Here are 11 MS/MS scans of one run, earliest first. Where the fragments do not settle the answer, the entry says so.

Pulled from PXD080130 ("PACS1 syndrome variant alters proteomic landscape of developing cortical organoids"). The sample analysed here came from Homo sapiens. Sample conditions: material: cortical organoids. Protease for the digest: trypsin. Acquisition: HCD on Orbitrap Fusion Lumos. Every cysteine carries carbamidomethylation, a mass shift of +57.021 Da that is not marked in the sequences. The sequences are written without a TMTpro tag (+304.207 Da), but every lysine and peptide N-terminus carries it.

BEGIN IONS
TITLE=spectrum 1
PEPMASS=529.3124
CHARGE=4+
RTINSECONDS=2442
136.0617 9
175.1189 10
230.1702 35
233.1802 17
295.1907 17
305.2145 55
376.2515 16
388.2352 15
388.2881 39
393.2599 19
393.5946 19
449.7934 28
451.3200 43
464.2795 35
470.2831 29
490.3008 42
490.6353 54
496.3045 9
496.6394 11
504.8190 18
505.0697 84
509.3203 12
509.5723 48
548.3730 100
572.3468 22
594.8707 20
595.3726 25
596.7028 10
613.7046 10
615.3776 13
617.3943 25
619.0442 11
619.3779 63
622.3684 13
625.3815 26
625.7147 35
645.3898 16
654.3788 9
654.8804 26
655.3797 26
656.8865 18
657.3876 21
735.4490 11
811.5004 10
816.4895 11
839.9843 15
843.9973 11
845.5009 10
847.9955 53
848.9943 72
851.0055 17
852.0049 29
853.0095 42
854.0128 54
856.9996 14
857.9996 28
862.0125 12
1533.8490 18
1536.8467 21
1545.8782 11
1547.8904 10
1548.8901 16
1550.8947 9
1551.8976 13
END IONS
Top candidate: AGRPSKPPS(ph)PK, probable, 95%
Calculated monoisotopic mass: 2113.2231 Da
Error: -1.2 ppm
Neutral mass: 2113.220 Da
Ions assigned:
m/z 295.1907: b(3)^2
m/z 305.2145: intact tag
m/z 376.2515: b(1)
m/z 451.3200: y(1)
m/z 504.8190: parent-H3PO4^4
m/z 548.3730: y(2)
m/z 572.3468: b(3)-NH3
m/z 594.8707: b(6)-NH3^2
m/z 595.3726: b(6)-NH3^2 M+1
m/z 617.3943: y(3)-H3PO4
m/z 811.5004: y(5)-H3PO4

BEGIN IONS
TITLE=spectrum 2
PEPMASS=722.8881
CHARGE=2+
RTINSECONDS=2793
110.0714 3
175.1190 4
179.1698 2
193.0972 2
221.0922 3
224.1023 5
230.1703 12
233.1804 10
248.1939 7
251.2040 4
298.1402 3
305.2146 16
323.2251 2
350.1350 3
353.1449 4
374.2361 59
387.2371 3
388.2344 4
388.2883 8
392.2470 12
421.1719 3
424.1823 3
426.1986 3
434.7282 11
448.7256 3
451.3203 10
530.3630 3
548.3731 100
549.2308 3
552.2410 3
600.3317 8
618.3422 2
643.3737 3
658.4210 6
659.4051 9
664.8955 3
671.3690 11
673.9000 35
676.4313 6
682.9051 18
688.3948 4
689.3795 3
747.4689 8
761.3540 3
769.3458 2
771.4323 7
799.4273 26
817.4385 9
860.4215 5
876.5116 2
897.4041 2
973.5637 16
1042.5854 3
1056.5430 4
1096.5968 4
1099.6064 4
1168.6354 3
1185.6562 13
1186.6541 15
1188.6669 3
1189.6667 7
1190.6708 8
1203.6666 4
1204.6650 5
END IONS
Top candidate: S(ph)PEAQPK, confident, 99%
Calculated monoisotopic mass: 1443.7620 Da
Error: -0.2 ppm
Neutral mass: 1443.762 Da
Ions assigned:
m/z 298.1402: internal-PEA
m/z 305.2146: intact tag
m/z 374.2361: y(4)^2
m/z 426.1986: internal-PEAQ
m/z 451.3203: y(1)
m/z 530.3630: y(2)-H2O
m/z 548.3731: y(2)
m/z 600.3317: b(3)-H3PO4
m/z 658.4210: y(3)-H2O
m/z 659.4051: y(3)-NH3
m/z 671.3690: b(4)-H3PO4
m/z 673.9000: parent-H3PO4^2
m/z 676.4313: y(3)
m/z 747.4689: y(4)
m/z 769.3458: b(4)
m/z 799.4273: b(5)-H3PO4
m/z 876.5116: y(5)
m/z 897.4041: b(5)
m/z 973.5637: y(6)

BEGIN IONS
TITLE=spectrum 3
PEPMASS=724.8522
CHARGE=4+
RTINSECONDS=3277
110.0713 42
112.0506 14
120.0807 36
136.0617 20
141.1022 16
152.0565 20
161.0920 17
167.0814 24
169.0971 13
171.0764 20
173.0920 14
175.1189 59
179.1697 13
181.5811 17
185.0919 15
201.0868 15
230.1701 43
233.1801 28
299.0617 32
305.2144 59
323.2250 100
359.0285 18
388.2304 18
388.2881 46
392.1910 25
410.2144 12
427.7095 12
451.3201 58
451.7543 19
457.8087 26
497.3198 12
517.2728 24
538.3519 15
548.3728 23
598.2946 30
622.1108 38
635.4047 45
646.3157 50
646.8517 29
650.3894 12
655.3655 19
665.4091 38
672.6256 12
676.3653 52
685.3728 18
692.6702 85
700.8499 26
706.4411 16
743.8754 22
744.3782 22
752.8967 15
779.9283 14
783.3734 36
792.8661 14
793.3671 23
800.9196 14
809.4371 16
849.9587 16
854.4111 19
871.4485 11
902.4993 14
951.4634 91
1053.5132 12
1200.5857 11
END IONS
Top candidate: TS(ph)SPRSPPSSSEIFTPAHEENVR, unlikely, 30% or TSS(ph)PRSPPSSSEIFTPAHEENVR, unlikely, 30% or TSSPRS(ph)PPSSSEIFTPAHEENVR, unlikely, 20% or T(ph)SSPRSPPSSSEIFTPAHEENVR, unlikely, 10%
The site of the modification is ambiguous.
Neutral mass: 2895.380 Da
Ions assigned for the first candidate:
m/z 110.0713: imm H
m/z 120.0807: imm F
m/z 175.1189: y(1)
m/z 305.2144: intact tag
m/z 388.2304: y(3)
m/z 392.1910: y(6)^2
m/z 427.7095: y(7)^2
m/z 451.7543: b(6)-H3PO4^2
m/z 517.2728: y(4)
m/z 646.3157: y(5)
m/z 743.8754: b(12)-H3PO4^2
m/z 744.3782: b(12)-H3PO4^2 M+1
m/z 783.3734: y(6)
m/z 792.8661: b(12)^2
m/z 793.3671: b(12)^2 M+1
m/z 854.4111: y(7)
m/z 902.4993: b(6)-H3PO4
m/z 951.4634: y(8)

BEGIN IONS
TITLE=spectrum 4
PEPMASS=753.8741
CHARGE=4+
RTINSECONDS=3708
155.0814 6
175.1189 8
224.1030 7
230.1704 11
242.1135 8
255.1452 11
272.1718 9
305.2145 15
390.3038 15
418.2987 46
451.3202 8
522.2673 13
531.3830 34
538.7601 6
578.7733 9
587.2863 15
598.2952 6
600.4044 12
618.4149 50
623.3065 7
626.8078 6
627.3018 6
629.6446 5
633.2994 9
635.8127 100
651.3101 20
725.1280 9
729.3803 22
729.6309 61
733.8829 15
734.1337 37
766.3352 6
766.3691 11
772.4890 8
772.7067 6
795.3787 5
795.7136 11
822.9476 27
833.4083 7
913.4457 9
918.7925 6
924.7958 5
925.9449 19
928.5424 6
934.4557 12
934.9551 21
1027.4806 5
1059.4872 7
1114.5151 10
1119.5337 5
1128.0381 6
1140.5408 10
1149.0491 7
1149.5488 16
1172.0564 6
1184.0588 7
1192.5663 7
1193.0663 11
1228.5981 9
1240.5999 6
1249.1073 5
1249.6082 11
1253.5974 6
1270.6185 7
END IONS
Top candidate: IISPGSSTPSSTRS(ph)PPPGRDESYPR, probable, 90%
Calculated monoisotopic mass: 3011.4674 Da
Error: -0.0 ppm
Neutral mass: 3011.467 Da
Ions assigned:
m/z 155.0814: internal-PG
m/z 175.1189: y(1)
m/z 224.1030: internal-SPG-H2O
m/z 242.1135: internal-SPG
m/z 255.1452: y(2)-NH3
m/z 272.1718: y(2)
m/z 305.2145: intact tag
m/z 390.3038: a(1)
m/z 418.2987: b(1)
m/z 522.2673: y(4)
m/z 531.3830: b(2)
m/z 538.7601: y(9)^2
m/z 578.7733: y(10)-NH3^2
m/z 587.2863: y(10)^2
m/z 600.4044: b(3)-H2O
m/z 618.4149: b(3)
m/z 626.8078: y(11)-H2O^2
m/z 627.3018: y(11)-NH3^2
m/z 633.2994: y(5)-H2O
m/z 635.8127: y(11)^2
m/z 651.3101: y(5)
m/z 729.3803: parent-H3PO4^4
m/z 729.6309: parent-H3PO4^4 M+1
m/z 766.3352: y(6)
m/z 772.4890: b(5)
m/z 822.9476: b(14)-H3PO4^2
m/z 928.5424: b(7)-H2O
m/z 934.4557: y(17)-H3PO4^2
m/z 934.9551: y(17)-H3PO4^2 M+1
m/z 1059.4872: y(9)-NH3
m/z 1149.0491: y(22)-H3PO4^2
m/z 1149.5488: y(22)-H3PO4^2 M+1
m/z 1192.5663: y(23)-H3PO4^2
m/z 1193.0663: y(23)-H3PO4^2 M+1
m/z 1249.1073: y(24)-H3PO4^2
m/z 1249.6082: y(24)-H3PO4^2 M+1
m/z 1253.5974: y(11)-NH3
m/z 1270.6185: y(11)

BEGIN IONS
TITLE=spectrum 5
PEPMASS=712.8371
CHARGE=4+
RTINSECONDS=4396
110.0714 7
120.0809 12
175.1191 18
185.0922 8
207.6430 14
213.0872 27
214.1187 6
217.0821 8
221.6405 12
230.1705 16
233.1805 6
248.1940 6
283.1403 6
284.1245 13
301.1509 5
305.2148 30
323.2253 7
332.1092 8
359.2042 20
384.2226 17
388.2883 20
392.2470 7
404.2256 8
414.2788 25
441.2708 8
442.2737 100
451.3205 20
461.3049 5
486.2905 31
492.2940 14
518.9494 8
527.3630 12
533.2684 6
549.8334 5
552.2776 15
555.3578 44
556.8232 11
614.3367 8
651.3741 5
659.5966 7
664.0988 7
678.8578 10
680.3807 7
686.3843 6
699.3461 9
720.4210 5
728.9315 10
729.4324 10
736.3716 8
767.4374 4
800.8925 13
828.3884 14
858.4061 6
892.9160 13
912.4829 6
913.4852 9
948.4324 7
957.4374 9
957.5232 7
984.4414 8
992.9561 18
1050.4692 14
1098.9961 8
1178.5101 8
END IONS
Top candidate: SCFESS(ph)PDPELKSRT(ph)PSR, possible, 50% or SCFESS(ph)PDPELKS(ph)RTPSR, unlikely, 15% or SCFES(ph)SPDPELKSRT(ph)PSR, unlikely, 15% or something else, unlikely, 20%
The site of the modification is ambiguous.
Neutral mass: 2847.319 Da
Ions assigned for the first candidate:
m/z 120.0809: imm F
m/z 175.1191: y(1)
m/z 305.2148: intact tag
m/z 359.2042: y(3)
m/z 392.2470: b(1)
m/z 518.9494: y(10)^3
m/z 552.2776: b(2)
m/z 699.3461: b(3)
m/z 728.9315: y(10)-H3PO4^2
m/z 729.4324: y(10)-H3PO4^2 M+1
m/z 828.3884: b(4)
m/z 984.4414: b(6)-H3PO4

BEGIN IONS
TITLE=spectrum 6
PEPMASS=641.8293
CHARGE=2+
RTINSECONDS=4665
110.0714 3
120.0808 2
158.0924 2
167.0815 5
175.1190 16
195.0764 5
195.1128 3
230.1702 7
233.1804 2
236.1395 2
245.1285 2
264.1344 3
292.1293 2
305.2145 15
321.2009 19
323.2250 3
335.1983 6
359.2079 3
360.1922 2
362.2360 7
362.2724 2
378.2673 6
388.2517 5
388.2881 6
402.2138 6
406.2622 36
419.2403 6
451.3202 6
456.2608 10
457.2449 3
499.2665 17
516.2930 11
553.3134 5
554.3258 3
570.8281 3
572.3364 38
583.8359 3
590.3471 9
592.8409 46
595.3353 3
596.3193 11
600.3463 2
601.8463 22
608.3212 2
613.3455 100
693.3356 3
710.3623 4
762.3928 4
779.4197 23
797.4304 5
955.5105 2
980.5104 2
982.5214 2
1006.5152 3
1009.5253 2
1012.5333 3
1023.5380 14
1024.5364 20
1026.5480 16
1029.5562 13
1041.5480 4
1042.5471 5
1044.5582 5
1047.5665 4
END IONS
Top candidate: TPS(ph)PPPFR, confident, 98%
Calculated monoisotopic mass: 1281.6443 Da
Error: -0.2 ppm
Neutral mass: 1281.644 Da
Ions assigned:
m/z 120.0808: imm F
m/z 158.0924: y(1)-NH3
m/z 175.1190: y(1)
m/z 195.1128: internal-PP
m/z 245.1285: internal-PF
m/z 305.2145: intact tag
m/z 378.2673: a(1)
m/z 402.2138: y(3)-NH3
m/z 406.2622: b(1)
m/z 419.2403: y(3)
m/z 499.2665: y(4)-NH3
m/z 516.2930: y(4)
m/z 572.3364: b(3)-H3PO4
m/z 592.8409: parent-H3PO4^2
m/z 596.3193: y(5)-NH3
m/z 613.3455: y(5)
m/z 779.4197: y(7)-H3PO4

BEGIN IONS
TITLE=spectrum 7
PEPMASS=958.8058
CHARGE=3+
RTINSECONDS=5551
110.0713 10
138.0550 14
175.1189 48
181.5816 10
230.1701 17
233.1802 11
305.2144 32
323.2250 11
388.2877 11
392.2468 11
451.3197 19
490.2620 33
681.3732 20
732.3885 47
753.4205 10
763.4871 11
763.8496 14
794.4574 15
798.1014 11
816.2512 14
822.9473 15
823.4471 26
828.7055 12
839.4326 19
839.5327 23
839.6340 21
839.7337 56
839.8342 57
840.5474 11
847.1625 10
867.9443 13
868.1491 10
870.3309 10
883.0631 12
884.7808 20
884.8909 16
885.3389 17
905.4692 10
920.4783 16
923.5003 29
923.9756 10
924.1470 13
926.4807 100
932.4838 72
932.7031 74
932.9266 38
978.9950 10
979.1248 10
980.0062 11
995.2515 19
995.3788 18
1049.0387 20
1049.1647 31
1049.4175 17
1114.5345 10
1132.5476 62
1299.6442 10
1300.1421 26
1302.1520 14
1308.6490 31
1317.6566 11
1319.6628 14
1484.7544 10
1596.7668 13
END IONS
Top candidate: STSTLEIQPSRAS(ph)PTSDIESVER, probable, 85% or STSTLEIQPS(ph)RASPTSDIESVER, unlikely, 5%
The site of the modification is ambiguous.
Calculated monoisotopic mass: 2873.3980 Da
Error: -0.9 ppm
Neutral mass: 2873.396 Da
Ions assigned for the first candidate:
m/z 175.1189: y(1)
m/z 305.2144: intact tag
m/z 392.2468: b(1)
m/z 490.2620: y(4)
m/z 681.3732: b(4)
m/z 732.3885: y(6)
m/z 763.8496: y(13)^2
m/z 794.4574: b(5)
m/z 822.9473: b(13)-H3PO4^2
m/z 823.4471: b(13)-H3PO4^2 M+1
m/z 923.5003: b(6)
m/z 1114.5345: y(10)-H2O
m/z 1132.5476: y(10)

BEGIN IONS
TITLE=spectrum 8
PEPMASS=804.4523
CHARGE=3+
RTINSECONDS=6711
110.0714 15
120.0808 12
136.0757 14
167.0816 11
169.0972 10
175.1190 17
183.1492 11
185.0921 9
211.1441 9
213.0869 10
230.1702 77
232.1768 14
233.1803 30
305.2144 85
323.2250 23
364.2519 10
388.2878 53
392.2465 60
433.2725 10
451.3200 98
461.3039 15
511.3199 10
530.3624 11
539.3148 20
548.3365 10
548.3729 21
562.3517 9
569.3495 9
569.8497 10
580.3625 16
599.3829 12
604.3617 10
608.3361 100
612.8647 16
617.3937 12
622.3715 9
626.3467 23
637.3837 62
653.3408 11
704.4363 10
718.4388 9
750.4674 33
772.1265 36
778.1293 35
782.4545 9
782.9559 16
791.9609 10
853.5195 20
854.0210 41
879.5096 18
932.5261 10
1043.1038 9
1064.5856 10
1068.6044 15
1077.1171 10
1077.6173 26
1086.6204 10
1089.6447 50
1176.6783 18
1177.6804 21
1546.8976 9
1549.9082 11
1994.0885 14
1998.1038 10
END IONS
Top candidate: SFS(ph)PKSPLELGEK, confident, 98%
Calculated monoisotopic mass: 2410.3331 Da
Error: +0.8 ppm
Neutral mass: 2410.335 Da
Ions assigned:
m/z 120.0808: imm F
m/z 167.0816: internal-SP-H2O
m/z 183.1492: internal-PL-CO
m/z 185.0921: internal-SP
m/z 211.1441: internal-PL
m/z 305.2144: intact tag
m/z 364.2519: a(1)
m/z 392.2465: b(1)
m/z 451.3200: y(1)
m/z 511.3199: a(2)
m/z 530.3624: internal-PK
m/z 539.3148: b(2)
m/z 562.3517: y(2)-H2O
m/z 569.3495: b(5)-H3PO4^2
m/z 569.8497: b(5)-H3PO4^2 M+1
m/z 580.3625: y(2)
m/z 599.3829: internal-PKS-H2O
m/z 608.3361: b(3)-H3PO4
m/z 612.8647: b(6)-H3PO4^2
m/z 617.3937: internal-PKS
m/z 637.3837: y(3)
m/z 653.3408: b(6)-NH3^2
m/z 750.4674: y(4)
m/z 782.4545: b(9)-H3PO4^2
m/z 782.9559: b(9)-H3PO4^2 M+1
m/z 853.5195: y(10)^2
m/z 879.5096: y(5)
m/z 1089.6447: y(7)
m/z 1176.6783: y(8)
m/z 1177.6804: y(8) M+1

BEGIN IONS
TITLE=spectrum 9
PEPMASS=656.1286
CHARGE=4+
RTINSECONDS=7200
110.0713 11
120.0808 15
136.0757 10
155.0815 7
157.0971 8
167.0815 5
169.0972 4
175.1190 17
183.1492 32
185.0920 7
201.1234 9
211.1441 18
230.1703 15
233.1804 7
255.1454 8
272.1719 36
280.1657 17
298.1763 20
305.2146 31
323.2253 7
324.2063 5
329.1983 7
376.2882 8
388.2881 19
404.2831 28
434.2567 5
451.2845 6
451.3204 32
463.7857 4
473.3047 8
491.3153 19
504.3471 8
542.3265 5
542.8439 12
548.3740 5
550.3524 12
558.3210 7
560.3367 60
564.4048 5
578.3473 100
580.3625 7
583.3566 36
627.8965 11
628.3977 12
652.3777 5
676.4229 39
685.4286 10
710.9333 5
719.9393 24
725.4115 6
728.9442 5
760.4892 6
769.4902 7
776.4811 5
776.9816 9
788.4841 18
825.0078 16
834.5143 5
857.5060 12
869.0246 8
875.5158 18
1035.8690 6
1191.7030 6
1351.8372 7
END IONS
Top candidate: VSSPLSPLSPGIKS(ph)PTIPR, confident, 99%
Calculated monoisotopic mass: 2620.4850 Da
Error: +0.1 ppm
Neutral mass: 2620.485 Da
Ions assigned:
m/z 155.0815: internal-PG
m/z 157.0971: internal-SP-CO
m/z 167.0815: internal-SP-H2O
m/z 175.1190: y(1)
m/z 183.1492: internal-PL-CO
m/z 185.0920: internal-SP
m/z 201.1234: internal-LS
m/z 211.1441: internal-PL
m/z 255.1454: y(2)-NH3
m/z 272.1719: y(2)
m/z 280.1657: internal-SPL-H2O
m/z 298.1763: internal-SPL
m/z 305.2146: intact tag
m/z 376.2882: a(1)
m/z 404.2831: b(1)
m/z 473.3047: b(2)-H2O
m/z 491.3153: b(2)
m/z 542.8439: y(7)-H3PO4^2
m/z 550.3524: a(3)
m/z 560.3367: b(3)-H2O
m/z 578.3473: b(3)
m/z 583.3566: y(5)
m/z 627.8965: y(9)-H3PO4^2
m/z 628.3977: y(9)-H3PO4^2 M+1
m/z 652.3777: y(6)-H3PO4
m/z 676.4229: y(10)-H3PO4^2
m/z 719.9393: y(11)-H3PO4^2
m/z 725.4115: y(10)^2
m/z 760.4892: a(5)
m/z 776.4811: y(12)-H3PO4^2
m/z 788.4841: b(5)
m/z 825.0078: y(13)-H3PO4^2
m/z 857.5060: b(6)-H2O
m/z 875.5158: b(6)
m/z 1351.8372: y(10)-H3PO4

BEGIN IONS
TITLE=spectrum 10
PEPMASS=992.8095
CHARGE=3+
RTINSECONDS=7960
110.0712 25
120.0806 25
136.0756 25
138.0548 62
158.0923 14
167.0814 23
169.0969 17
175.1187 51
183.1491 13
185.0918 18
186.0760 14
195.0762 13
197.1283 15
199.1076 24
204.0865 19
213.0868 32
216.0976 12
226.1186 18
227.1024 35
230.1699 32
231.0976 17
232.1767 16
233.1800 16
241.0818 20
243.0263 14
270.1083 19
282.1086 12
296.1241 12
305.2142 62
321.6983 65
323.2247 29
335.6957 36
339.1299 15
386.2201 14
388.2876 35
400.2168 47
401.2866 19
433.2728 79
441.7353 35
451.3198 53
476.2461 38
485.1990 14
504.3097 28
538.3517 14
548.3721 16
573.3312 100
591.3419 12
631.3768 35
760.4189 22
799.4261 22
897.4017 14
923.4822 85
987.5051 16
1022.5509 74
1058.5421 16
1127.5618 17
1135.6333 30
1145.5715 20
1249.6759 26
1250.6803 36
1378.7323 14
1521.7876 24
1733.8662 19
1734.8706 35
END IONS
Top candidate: QAS(ph)PETSASPDGSQNLVYETELLR, confident, 99%
Calculated monoisotopic mass: 2975.4086 Da
Error: -0.6 ppm
Neutral mass: 2975.407 Da
Ions assigned:
m/z 136.0756: imm Y
m/z 158.0923: y(1)-NH3
m/z 175.1187: y(1)
m/z 270.1083: internal-PDG
m/z 305.2142: intact tag
m/z 401.2866: y(3)
m/z 433.2728: b(1)
m/z 485.1990: internal-PDGSQ
m/z 504.3097: b(2)
m/z 573.3312: b(3)-H3PO4
m/z 631.3768: y(5)
m/z 760.4189: y(6)
m/z 799.4261: b(5)-H3PO4
m/z 897.4017: b(5)
m/z 923.4822: y(7)
m/z 987.5051: b(7)-H3PO4
m/z 1022.5509: y(8)
m/z 1058.5421: b(8)-H3PO4
m/z 1135.6333: y(9)
m/z 1145.5715: b(9)-H3PO4
m/z 1249.6759: y(10)
m/z 1250.6803: y(10) M+1
m/z 1521.7876: y(13)
m/z 1733.8662: y(15)
m/z 1734.8706: y(15) M+1

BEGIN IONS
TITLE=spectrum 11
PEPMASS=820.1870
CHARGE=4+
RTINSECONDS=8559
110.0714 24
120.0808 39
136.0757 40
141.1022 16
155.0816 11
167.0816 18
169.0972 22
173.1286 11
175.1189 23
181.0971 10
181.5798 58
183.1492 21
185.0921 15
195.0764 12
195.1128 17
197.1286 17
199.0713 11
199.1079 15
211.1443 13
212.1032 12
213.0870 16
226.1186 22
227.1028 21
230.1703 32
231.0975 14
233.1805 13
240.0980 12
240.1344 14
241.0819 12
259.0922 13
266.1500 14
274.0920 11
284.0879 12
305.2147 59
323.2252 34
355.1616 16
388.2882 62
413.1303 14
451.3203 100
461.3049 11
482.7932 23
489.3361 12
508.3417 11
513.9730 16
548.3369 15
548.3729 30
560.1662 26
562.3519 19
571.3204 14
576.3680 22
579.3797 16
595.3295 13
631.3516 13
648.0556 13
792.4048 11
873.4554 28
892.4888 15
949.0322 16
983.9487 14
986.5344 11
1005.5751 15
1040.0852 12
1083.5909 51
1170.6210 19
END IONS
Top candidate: ALSYAS(ph)LDKEDLLSPINQNTLQR, likely, 80% or ALSY(ph)ASLDKEDLLSPINQNTLQR, unlikely, 5% or something else, unlikely, 15%
The site of the modification is ambiguous.
Neutral mass: 3276.719 Da
Ions assigned for the first candidate:
m/z 136.0757: imm Y
m/z 175.1189: y(1)
m/z 305.2147: intact tag
m/z 489.3361: b(2)
m/z 548.3729: a(3)
m/z 576.3680: b(3)
m/z 631.3516: y(5)
m/z 792.4048: internal-DKED
m/z 873.4554: y(7)
m/z 892.4888: b(11)-H3PO4^2
m/z 949.0322: b(12)-H3PO4^2
m/z 986.5344: y(8)
m/z 1005.5751: b(13)-H3PO4^2
m/z 1083.5909: y(9)
m/z 1170.6210: y(10)